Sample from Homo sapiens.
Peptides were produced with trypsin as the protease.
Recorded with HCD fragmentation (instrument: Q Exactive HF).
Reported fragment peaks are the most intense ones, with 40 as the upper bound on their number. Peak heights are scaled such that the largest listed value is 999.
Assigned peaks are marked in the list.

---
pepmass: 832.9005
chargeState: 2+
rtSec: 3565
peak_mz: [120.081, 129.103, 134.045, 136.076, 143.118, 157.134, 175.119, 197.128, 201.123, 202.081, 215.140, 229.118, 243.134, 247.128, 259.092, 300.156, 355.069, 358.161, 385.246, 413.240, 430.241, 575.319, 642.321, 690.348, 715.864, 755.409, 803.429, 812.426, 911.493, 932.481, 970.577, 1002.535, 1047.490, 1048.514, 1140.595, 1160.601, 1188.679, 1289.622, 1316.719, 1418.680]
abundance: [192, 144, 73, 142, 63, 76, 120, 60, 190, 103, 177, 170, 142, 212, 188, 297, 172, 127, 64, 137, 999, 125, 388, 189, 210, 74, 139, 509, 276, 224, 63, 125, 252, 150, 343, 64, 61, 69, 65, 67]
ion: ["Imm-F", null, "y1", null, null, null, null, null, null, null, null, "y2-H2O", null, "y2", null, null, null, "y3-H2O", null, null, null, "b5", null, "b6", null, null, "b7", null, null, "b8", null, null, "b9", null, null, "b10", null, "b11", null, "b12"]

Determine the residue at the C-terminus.
D (aspartate).

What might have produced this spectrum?
AFKDIDIEDLEELD
Estimated probability: 0.99

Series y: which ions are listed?
y1 and y2.

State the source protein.
Eukaryotic translation initiation factor 3 subunit A (EIF3A, Q14152), residues 652 to 665.